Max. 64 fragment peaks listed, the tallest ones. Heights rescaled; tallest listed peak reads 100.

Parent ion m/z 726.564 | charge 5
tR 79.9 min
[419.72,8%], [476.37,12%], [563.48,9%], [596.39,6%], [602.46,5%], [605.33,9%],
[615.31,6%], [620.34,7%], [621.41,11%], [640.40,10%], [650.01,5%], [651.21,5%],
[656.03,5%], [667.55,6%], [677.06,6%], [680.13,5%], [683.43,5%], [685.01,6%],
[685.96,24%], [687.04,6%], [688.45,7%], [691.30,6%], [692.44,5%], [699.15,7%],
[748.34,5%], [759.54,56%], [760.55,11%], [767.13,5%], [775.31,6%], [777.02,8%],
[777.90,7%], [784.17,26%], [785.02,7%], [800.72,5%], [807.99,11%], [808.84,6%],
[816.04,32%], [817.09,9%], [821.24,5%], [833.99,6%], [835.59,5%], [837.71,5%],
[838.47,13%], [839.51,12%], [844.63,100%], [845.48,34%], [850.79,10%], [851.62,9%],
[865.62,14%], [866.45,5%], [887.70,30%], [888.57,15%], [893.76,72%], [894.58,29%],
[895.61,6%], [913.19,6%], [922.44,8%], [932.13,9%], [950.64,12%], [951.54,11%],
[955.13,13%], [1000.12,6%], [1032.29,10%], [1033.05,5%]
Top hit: FQSSAVM[+15.9949]ALQEASEAYLVGLFEDTNLCAIHAKR
P(correct): 90%
Competing matches: none found
Fragment matches:
[419.72,8%] (unassigned), [476.37,12%] (unassigned), [563.48,9%] (unassigned), [596.39,6%] (unassigned), [602.46,5%] (unassigned), [605.33,9%] (unassigned),
[615.31,6%] (unassigned), [620.34,7%] (b6+), [621.41,11%] (y11++), [640.40,10%] (unassigned), [650.01,5%] (unassigned), [651.21,5%] (unassigned),
[656.03,5%] (unassigned), [667.55,6%] (unassigned), [677.06,6%] (unassigned), [680.13,5%] (unassigned), [683.43,5%] (unassigned), [685.01,6%] (unassigned),
[685.96,24%] (y12++), [687.04,6%] (unassigned), [688.45,7%] (unassigned), [691.30,6%] (unassigned), [692.44,5%] (unassigned), [699.15,7%] (unassigned),
[748.34,5%] (unassigned), [759.54,56%] (y13++), [760.55,11%] (unassigned), [767.13,5%] (unassigned), [775.31,6%] (unassigned), [777.02,8%] (unassigned),
[777.90,7%] (unassigned), [784.17,26%] (y21+++ or b15++), [785.02,7%] (unassigned), [800.72,5%] (unassigned), [807.99,11%] (y22+++), [808.84,6%] (unassigned),
[816.04,32%] (y14++), [817.09,9%] (unassigned), [821.24,5%] (unassigned), [833.99,6%] (unassigned), [835.59,5%] (unassigned), [837.71,5%] (unassigned),
[838.47,13%] (b8+), [839.51,12%] (unassigned), [844.63,100%] (y15++), [845.48,34%] (unassigned), [850.79,10%] (unassigned), [851.62,9%] (unassigned),
[865.62,14%] (b16++), [866.45,5%] (unassigned), [887.70,30%] (unassigned), [888.57,15%] (unassigned), [893.76,72%] (y24+++ or y16++), [894.58,29%] (unassigned),
[895.61,6%] (unassigned), [913.19,6%] (unassigned), [922.44,8%] (unassigned), [932.13,9%] (unassigned), [950.64,12%] (y17++), [951.54,11%] (unassigned),
[955.13,13%] (y26+++), [1000.12,6%] (unassigned), [1032.29,10%] (y18++), [1033.05,5%] (unassigned)

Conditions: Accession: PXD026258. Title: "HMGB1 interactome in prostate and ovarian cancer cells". The sample was taken from Homo sapiens. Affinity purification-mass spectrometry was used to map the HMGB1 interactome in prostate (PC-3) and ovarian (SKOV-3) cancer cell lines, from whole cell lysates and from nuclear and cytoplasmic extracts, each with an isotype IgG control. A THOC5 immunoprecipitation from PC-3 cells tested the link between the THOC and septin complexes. Experimental condition: material: cancer cells. enzyme=trypsin. Instrument: LTQ Orbitrap Velos (fragmentation by CID). Fragments were measured at unit resolution, so match them within 0.5 m/z.